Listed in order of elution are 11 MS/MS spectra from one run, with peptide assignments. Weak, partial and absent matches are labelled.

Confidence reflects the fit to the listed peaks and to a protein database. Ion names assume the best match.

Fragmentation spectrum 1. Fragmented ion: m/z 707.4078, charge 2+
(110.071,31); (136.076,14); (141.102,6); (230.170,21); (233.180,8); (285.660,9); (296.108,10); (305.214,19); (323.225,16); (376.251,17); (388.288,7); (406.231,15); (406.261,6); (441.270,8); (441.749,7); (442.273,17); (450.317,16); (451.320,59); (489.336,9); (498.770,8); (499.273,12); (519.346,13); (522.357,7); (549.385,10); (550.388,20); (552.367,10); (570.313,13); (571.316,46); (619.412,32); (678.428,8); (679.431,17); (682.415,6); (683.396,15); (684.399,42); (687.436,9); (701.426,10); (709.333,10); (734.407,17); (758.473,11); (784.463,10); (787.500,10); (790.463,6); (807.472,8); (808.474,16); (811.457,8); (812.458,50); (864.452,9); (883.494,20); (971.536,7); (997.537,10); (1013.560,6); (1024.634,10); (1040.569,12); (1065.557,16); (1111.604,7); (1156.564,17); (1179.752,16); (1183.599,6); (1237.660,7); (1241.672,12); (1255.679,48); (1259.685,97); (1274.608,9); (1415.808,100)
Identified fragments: 305.214 cleaved tag | 406.261 b1 | 451.320 y1 | 519.346 b2 | 522.357 y2
Matches:
  [+304.2071]-TLEDEAK[+304.2071] (less likely, 35%)
  [+304.2071]-ALEDETK[+304.2071] (less likely, 25%)
More than one sequence is compatible with the scan.

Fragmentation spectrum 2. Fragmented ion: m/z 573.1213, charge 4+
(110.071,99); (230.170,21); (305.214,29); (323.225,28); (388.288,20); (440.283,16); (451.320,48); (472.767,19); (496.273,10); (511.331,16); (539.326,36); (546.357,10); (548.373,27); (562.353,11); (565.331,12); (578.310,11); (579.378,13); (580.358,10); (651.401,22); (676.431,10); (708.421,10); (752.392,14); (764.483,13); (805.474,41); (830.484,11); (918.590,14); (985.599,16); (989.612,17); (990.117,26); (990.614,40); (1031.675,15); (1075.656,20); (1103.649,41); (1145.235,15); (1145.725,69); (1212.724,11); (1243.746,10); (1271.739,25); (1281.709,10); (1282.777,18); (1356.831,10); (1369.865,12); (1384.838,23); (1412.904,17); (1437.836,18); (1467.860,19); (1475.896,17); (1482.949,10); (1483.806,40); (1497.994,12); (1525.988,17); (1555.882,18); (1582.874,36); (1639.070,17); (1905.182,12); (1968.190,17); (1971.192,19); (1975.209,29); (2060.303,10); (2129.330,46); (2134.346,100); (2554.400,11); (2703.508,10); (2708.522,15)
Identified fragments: 305.214 cleaved tag | 451.320 y1 | 562.353 y2-H2O | 580.358 y2 | 651.401 y3 | 764.483 y4 | 1145.235 prec++ | 1412.904 b4 | 1497.994 a5 | 1525.988 b5 | 1639.070 b6
Matches:
  [+304.2071]-K[+304.2071]K[+304.2071]ENLLAEK[+304.2071] (highly likely, 90%)
Taxon: Rattus norvegicus

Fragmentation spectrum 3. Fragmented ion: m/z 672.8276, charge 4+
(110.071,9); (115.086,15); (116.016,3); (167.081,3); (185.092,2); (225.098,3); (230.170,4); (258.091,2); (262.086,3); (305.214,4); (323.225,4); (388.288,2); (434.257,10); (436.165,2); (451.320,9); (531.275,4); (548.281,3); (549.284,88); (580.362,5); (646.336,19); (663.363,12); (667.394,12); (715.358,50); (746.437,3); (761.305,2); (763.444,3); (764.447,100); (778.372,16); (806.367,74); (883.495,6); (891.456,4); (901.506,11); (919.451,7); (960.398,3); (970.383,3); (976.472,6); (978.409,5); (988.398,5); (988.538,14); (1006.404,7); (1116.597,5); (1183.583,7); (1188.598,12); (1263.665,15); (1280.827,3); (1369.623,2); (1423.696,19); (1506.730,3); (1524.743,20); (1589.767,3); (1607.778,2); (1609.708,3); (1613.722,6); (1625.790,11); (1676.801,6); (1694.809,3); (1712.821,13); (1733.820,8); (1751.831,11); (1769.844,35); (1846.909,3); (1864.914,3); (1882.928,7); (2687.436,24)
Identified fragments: 110.071 Imm-H | 167.081 int(PS-H2O) | 185.092 int(PS) | 225.098 int(SH) | 258.091 int(PC[+57.0215]) | 262.086 int(TC[+57.0215]) | 305.214 cleaved tag | 434.257 b1 | 436.165 int(C[+57.0215]FQ) | 451.320 y1 | 531.275 b2-H2O | 549.284 b2 | 580.362 y2 | 646.336 b3 | 667.394 y3 | 746.437 y4-H2O | 764.447 y4 | 778.372 a4 | 806.367 b4 | 883.495 y5-H2O | 891.456 a5 | 901.506 y5 | 919.451 b5 | 976.472 b6 | 988.538 y6 | 1116.597 y7 | 1263.665 y8 | 1423.696 y9 | 1506.730 y10-H2O | 1524.743 y10 | 1607.778 y11-H2O | 1625.790 y11 | 1694.809 y12-H2O | 1712.821 y12 | 1751.831 y13-H2O | 1769.844 y13 | 1864.914 y14-H2O | 1882.928 y14
Matches:
  [+304.2071]-EDPC[+57.0215]IGSTTC[+57.0215]FQSHPSEK[+304.2071] (almost certain, 99%)

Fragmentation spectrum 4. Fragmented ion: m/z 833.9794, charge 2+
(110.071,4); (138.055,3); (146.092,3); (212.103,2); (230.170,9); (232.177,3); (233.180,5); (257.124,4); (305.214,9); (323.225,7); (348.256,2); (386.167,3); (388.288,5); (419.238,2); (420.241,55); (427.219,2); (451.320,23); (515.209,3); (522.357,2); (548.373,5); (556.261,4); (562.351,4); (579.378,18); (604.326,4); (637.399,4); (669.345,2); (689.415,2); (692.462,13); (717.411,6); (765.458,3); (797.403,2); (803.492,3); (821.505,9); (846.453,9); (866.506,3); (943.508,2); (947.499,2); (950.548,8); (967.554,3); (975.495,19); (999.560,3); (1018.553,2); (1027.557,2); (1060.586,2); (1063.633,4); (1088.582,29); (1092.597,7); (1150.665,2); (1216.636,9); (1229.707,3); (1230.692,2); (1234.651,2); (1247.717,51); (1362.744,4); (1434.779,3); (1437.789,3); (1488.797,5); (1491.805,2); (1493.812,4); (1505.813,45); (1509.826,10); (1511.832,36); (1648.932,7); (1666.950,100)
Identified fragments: 305.214 cleaved tag | 420.241 b1 | 427.219 int(PSLE) | 451.320 y1 | 556.261 int(PSLEE) | 562.351 y2-NH3 | 579.378 y2 | 604.326 b3 | 669.345 int(PSLEEI) | 689.415 a4 | 692.462 y3 | 717.411 b4 | 803.492 y4-H2O | 821.505 y4 | 846.453 b5 | 947.499 a6 | 950.548 y5 | 975.495 b6 | 1060.586 a7 | 1063.633 y6 | 1088.582 b7 | 1150.665 y7 | 1216.636 b8 | 1229.707 y8-H2O | 1230.692 y8-NH3 | 1247.717 y8 | 1666.950 prec
Matches:
  [+304.2071]-DPSLEEIQK[+304.2071] (almost certain, 99%)
Taxon: Rattus norvegicus

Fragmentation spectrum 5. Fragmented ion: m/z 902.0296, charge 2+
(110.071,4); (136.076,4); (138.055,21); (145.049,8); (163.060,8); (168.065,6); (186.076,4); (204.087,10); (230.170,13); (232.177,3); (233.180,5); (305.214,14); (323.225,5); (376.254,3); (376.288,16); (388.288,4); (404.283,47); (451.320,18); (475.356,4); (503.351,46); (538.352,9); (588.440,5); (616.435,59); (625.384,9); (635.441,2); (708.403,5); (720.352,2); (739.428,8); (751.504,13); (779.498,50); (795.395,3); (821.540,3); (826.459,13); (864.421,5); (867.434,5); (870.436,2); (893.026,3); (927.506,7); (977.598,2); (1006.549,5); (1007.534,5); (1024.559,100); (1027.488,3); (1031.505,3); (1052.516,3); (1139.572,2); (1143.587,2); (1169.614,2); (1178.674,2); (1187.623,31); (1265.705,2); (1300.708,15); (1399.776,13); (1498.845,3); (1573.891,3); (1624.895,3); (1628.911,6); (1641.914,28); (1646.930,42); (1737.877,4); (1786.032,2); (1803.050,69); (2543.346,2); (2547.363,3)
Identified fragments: 136.076 Imm-Y | 305.214 cleaved tag | 376.288 a1 | 404.283 b1 | 451.320 y1 | 475.356 a2 | 503.351 b2 | 538.352 y2 | 588.440 a3 | 616.435 b3 | 625.384 y3 | 739.428 y4 | 751.504 a4 | 779.498 b4 | 826.459 y5 | 893.026 prec-H2O++ | 927.506 y6 | 977.598 b6 | 1006.549 y7-H2O | 1007.534 y7-NH3 | 1024.559 y7 | 1169.614 y8-H2O | 1178.674 b8 | 1187.623 y8 | 1265.705 b9 | 1300.708 y9 | 1399.776 y10 | 1803.050 prec
Matches:
  [+304.2071]-VVLYPTSNSSK[+304.2071] (almost certain, 99%)

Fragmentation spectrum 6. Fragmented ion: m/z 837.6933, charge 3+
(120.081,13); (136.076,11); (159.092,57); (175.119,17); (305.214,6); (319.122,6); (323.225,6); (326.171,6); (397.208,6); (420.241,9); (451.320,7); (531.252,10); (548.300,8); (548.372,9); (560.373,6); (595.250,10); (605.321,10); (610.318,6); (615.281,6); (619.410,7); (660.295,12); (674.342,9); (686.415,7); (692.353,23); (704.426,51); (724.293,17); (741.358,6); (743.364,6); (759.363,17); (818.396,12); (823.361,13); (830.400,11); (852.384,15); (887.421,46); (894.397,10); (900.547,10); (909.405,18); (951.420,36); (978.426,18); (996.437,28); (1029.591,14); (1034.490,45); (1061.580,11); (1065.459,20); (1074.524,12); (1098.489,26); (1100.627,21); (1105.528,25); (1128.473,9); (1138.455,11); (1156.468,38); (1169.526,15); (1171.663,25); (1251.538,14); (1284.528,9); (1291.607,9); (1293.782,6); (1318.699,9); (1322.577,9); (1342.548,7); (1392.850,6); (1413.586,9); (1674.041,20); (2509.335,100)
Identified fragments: 120.081 Imm-F | 159.092 Imm-W | 175.119 y1 | 305.214 cleaved tag | 420.241 b1 | 531.252 y5-CH4SO | 548.300 b2 | 595.250 y5 | 605.321 b3 | 660.295 y6-CH4SO | 674.342 b4-H2O | 692.353 b4 | 724.293 y6 | 759.363 y7-CH4SO | 823.361 y7 | 830.400 y8-CH4SO | 852.384 b5 | 887.421 y9-CH4SO | 894.397 y8 | 909.405 b6 | 951.420 y9 | 978.426 b7-H2O | 996.437 b7 | 1034.490 y10-CH4SO | 1098.489 y10 | 1105.528 y11-CH4SO | 1128.473 a8 | 1138.455 b8-H2O | 1156.468 b8 | 1169.526 y11 | 1291.607 y12-CH4SO | 1342.548 b9 | 1413.586 b10
Matches:
  [+304.2071]-DQGSC[+57.0215]GSC[+57.0215]WAFGAVEAM[+15.9949]SDR (almost certain, 99%)

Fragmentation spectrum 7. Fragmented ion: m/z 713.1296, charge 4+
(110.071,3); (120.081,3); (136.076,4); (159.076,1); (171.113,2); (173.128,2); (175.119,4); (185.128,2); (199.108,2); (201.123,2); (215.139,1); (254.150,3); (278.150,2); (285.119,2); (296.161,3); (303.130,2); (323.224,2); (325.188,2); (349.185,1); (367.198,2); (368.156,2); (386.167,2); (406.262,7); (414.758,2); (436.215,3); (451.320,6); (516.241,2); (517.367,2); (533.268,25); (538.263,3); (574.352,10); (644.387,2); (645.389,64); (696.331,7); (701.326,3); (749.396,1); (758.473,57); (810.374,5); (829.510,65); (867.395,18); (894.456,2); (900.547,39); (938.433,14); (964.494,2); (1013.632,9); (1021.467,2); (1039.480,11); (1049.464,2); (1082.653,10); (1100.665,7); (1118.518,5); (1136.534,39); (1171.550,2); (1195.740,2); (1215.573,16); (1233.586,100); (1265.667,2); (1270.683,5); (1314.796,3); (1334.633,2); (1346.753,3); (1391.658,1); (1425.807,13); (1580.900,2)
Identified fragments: 136.076 Imm-Y | 159.076 int(TG) | 171.113 int(TP-CO) | 173.128 int(LS-CO) | 175.119 y1 | 185.128 int(AL) | 199.108 int(TP) | 201.123 int(LS) | 215.139 int(LT) | 278.150 int(TPP-H2O) | 296.161 int(TPP) | 303.130 int(TGSG) | 349.185 y3 | 367.198 int(PPTA) | 406.262 b1 | 436.215 y4 | 516.241 y5-NH3 | 533.268 y5 | 538.263 int(PPTAGN) | 574.352 b3 | 645.389 b4 | 696.331 y6 | 758.473 b5 | 810.374 y7 | 829.510 b6 | 867.395 y8 | 900.547 b7 | 938.433 y9 | 1013.632 b8 | 1021.467 y10-H2O | 1039.480 y10 | 1082.653 b9-H2O | 1100.665 b9 | 1118.518 y11-H2O | 1136.534 y11 | 1195.740 b10-H2O | 1215.573 y12-H2O | 1233.586 y12 | 1314.796 b11 | 1334.633 y13 | 1391.658 y14
Matches:
  [+304.2071]-TPAALAALSLTGSGTPPTAGNYPSSSR (almost certain, 99%)

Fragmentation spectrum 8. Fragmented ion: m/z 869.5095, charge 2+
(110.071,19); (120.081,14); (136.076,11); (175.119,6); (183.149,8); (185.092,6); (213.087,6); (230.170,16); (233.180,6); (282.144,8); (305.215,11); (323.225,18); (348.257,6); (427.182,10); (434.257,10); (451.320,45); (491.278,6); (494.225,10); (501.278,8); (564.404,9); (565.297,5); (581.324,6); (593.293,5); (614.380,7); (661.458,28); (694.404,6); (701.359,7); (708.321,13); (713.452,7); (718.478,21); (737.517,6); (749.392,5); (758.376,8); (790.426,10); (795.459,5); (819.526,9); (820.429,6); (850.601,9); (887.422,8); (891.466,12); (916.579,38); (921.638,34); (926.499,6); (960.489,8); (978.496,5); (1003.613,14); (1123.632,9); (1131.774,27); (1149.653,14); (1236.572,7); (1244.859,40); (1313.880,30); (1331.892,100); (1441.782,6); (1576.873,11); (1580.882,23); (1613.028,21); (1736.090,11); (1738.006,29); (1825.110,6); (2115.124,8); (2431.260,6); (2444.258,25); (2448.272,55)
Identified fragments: 120.081 Imm-F | 136.076 Imm-Y | 305.215 cleaved tag | 434.257 b1 | 451.320 y1 | 581.324 b2 | 614.380 y2 | 694.404 b3 | 713.452 y3 | 795.459 b4 | 926.499 b5 | 1738.006 prec
Matches:
  [+304.2071]-EFITMVVYK[+304.2071] (highly likely, 90%)
Taxon: Rattus norvegicus

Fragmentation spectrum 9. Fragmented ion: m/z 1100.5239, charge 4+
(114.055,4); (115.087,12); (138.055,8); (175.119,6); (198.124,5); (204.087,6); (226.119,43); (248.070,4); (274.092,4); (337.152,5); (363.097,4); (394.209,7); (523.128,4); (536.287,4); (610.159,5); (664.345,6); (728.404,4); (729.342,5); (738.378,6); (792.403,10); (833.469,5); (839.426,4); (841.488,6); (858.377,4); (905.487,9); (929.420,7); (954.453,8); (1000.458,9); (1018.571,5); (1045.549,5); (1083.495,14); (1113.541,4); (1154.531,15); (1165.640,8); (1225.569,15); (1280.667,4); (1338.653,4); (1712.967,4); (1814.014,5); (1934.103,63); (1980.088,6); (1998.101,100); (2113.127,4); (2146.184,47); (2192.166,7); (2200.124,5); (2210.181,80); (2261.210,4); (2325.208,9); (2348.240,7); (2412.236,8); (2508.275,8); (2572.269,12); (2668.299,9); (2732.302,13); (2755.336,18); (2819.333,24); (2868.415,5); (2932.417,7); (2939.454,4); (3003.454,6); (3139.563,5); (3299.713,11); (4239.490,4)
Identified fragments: 114.055 b1 | 175.119 y1 | 198.124 int(PQ-CO) | 226.119 int(PQ) | 248.070 int(SC[+57.0215]) | 363.097 int(C[+57.0215]SD) | 394.209 int(PQPA) | 523.128 int(C[+57.0215]C[+57.0215]SD) | 536.287 y4 | 664.345 y5 | 728.404 y6-CH4SO | 792.403 y6 | 833.469 int(PSTK[+304.2071]D) | 841.488 y7-CH4SO | 905.487 y7 | 1018.571 y8 | 1165.640 y9 | 1280.667 y10 | 1712.967 y11 | 1814.014 y12 | 1934.103 y14-CH4SO | 1980.088 y14-H2O | 1998.101 y14 | 2113.127 y15 | 2146.184 y16-CH4SO | 2192.166 y16-H2O | 2210.181 y16 | 2261.210 y17-CH4SO | 2325.208 y17 | 2348.240 y18-CH4SO | 2412.236 y18 | 2508.275 y19-CH4SO | 2572.269 y19 | 2668.299 y20-CH4SO | 2732.302 y20 | 2755.336 y21-CH4SO | 2819.333 y21 | 2868.415 y22-CH4SO | 2932.417 y22 | 2939.454 y23-CH4SO | 3003.454 y23
Matches:
  [+42.0106]-AEPQPASSGLTDEAALSC[+57.0215]C[+57.0215]SDPDPSTK[+304.2071]DFLLQQTM[+15.9949]LR (almost certain, 99%)
Taxon: Rattus norvegicus

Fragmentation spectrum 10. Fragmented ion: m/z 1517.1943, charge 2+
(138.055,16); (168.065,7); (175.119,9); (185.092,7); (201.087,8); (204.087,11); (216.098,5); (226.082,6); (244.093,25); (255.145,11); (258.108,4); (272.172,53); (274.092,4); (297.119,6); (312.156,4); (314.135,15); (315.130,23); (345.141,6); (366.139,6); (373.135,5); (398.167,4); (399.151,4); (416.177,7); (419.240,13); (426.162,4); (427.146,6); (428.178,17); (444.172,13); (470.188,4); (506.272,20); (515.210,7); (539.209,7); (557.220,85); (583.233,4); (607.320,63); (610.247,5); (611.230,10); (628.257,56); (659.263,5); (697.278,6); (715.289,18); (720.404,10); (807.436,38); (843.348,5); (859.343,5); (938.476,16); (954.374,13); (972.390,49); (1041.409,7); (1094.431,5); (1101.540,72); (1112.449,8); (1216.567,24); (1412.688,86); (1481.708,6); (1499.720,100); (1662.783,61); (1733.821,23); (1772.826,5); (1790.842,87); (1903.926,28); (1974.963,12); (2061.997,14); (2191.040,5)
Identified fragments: 175.119 y1 | 185.092 b2 | 201.087 int(AE) | 216.098 int(SQ) | 226.082 int(EN-H2O) | 244.093 int(EN) | 255.145 y2-NH3 | 258.108 int(QE) | 272.172 y2 | 297.119 int(AEN-H2O) | 312.156 int(PVD) | 314.135 b3 | 315.130 int(AEN) | 345.141 int(SQE) | 373.135 int(ENE) | 416.177 int(EASQ) | 419.240 y3 | 428.178 b4 | 444.172 int(AENE) | 506.272 y4 | 539.209 b5-H2O | 557.220 b5 | 607.320 y5 | 610.247 b6-H2O | 611.230 b6-NH3 | 628.257 b6 | 697.278 b7-H2O | 715.289 b7 | 720.404 y6 | 807.436 y7 | 843.348 b8 | 938.476 y8 | 954.374 b9-H2O | 972.390 b9 | 1041.409 b10-H2O | 1101.540 y9 | 1112.449 b11-H2O | 1216.567 y10 | 1412.688 y12 | 1481.708 y13-H2O | 1499.720 y13 | 1662.783 y14 | 1733.821 y15 | 1772.826 y16-H2O | 1790.842 y16 | 1903.926 y17 | 1974.963 y18 | 2061.997 y19 | 2191.040 y20
Matches:
  [+42.0106]-AAENEASQESALGAYSPVDYMSITSFPR (almost certain, 99%)
Taxon: Rattus norvegicus

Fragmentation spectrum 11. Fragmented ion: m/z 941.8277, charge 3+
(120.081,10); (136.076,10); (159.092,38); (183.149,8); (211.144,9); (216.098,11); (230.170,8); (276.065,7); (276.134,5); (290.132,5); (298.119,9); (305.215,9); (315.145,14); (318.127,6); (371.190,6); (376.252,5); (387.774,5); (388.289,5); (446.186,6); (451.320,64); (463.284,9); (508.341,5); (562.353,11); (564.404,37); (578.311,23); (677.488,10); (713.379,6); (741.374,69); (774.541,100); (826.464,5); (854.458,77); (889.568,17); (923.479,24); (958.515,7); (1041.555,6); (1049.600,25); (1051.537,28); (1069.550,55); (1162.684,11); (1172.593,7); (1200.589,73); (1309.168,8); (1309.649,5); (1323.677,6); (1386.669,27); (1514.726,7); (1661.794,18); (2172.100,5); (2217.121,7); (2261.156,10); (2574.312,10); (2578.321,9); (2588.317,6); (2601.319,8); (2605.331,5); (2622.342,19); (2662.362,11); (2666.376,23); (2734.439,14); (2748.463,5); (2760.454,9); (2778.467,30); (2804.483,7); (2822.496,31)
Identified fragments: 120.081 Imm-F | 136.076 Imm-Y | 159.092 Imm-W | 183.149 int(PL-CO) | 211.144 int(PL) | 216.098 int(SQ) | 276.065 int(C[+57.0215]D) | 276.134 int(QF) | 290.132 int(MW-CO) | 305.215 cleaved tag | 315.145 int(WQ) | 318.127 int(MW) | 387.774 y4++ | 446.186 int(QMW) | 451.320 y1 | 564.404 y2 | 578.311 b3 | 677.488 y3 | 713.379 a4 | 741.374 b4 | 774.541 y4 | 826.464 a5 | 854.458 b5 | 889.568 y5 | 923.479 b6-H2O | 1041.555 a7 | 1049.600 y6 | 1051.537 b7-H2O | 1069.550 b7 | 1162.684 y7 | 1172.593 a8 | 1200.589 b8 | 1386.669 b9 | 1514.726 b10 | 1661.794 b11
Matches:
  [+304.2071]-GSEYLSQMWQFIC[+57.0215]DPLIK[+304.2071] (almost certain, 99%)
Taxon: Rattus norvegicus

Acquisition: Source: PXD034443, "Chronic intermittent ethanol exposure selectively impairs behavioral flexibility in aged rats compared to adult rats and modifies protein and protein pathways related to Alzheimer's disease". Source organism: Rattus norvegicus. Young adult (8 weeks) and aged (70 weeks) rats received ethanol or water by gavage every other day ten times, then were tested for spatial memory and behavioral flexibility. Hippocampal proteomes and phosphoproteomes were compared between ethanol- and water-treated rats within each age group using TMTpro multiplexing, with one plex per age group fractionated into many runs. The sample: material: hippocampus; time: young adult (8 weeks old at start); tmt mix: ethanol gavage and water gavage rats; fraction: 16. The protease here was trypsin. Tandem mass spectra were obtained on Q Exactive HF.